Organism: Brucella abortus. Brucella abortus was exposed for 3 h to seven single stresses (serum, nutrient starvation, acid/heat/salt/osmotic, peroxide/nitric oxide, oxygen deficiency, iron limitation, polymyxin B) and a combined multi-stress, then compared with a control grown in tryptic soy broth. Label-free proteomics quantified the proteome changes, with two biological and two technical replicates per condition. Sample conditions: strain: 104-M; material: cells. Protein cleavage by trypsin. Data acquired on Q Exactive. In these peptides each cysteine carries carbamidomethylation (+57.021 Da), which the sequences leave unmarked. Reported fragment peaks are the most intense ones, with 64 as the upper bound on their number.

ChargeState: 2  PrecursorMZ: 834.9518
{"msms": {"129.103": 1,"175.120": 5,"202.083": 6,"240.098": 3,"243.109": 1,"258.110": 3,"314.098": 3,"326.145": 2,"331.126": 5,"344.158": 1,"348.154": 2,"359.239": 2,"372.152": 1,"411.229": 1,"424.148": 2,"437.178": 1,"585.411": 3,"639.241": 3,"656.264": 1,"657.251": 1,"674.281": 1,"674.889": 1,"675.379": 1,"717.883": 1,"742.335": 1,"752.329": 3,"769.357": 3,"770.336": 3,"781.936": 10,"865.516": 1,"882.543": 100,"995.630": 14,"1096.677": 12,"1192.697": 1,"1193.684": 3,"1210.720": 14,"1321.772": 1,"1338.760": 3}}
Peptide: SNEQNTIPAELLALR
Conf.: confident, 99%
Modifications: none
Formula: C71H121N21O25
Monoisotopic mass: 1667.8842 Da
Share of listed intensity explained: 86%
Cleavages seen: 9 of 14
From protein: chorismate mutase (BruAb1_1804, Q57B64)
Location: 2-16
Taxon: Brucella abortus
Order taken from the database: S1-N2, P8-E10, A13-L14
What each peak is: [(175.120, "y1"), (202.083, "b2"), (240.098, "internal EQ-H2O"), (243.109, "internal QN"), (258.110, "internal EQ"), (314.098, "b3-NH3"), (326.145, "internal QNT-H2O"), (331.126, "b3"), (344.158, "internal QNT"), (359.239, "y3"), (372.152, "internal NEQ"), (411.229, "internal IPAE"), (585.411, "y5"), (656.264, "b6-H2O"), (657.251, "b6-NH3"), (674.281, "b6"), (769.357, "b7-H2O"), (770.336, "b7-NH3"), (865.516, "y8-NH3"), (882.543, "y8"), (995.630, "y9"), (1096.677, "y10"), (1193.684, "y11-NH3"), (1210.720, "y11")]